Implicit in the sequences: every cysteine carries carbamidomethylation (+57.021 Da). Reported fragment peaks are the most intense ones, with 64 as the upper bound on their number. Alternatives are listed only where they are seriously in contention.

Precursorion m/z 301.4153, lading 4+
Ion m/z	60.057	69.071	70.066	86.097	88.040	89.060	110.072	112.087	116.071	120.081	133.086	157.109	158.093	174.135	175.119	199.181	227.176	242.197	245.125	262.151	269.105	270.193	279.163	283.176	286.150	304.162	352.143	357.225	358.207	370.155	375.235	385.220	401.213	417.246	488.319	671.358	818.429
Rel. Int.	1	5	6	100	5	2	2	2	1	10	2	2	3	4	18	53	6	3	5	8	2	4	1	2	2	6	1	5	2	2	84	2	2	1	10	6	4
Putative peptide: RIDFNRPER (very strong)
Modified residues: none; Calculated monoisotopic mass: 1201.6316 Da; Precursor error: +0.4 ppm; Matched intensity: 48%; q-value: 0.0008; Observed mass: 1201.632 Da; Residues whose order the peaks leave open: R1-I2
Annotated peaks: P immonium = 70.07, L/I immonium = 86.10, D immonium = 88.04, R-NH3 immonium = 112.09, F immonium = 120.08, y1-H2O = 157.11, y1-NH3 = 158.09, y1 = 175.12, a2 = 242.20, b2 = 270.19, y4²⁺ = 279.16, y2-H2O = 286.15, y2 = 304.16, a3 = 357.23, b3 = 385.22, y3 = 401.21, y5 = 671.36, y6 = 818.43

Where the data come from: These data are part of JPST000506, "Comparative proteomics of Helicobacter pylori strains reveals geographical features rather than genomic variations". Recorded for this sample: organism: Helicobacter pylori. Protein digestion was performed with trypsin.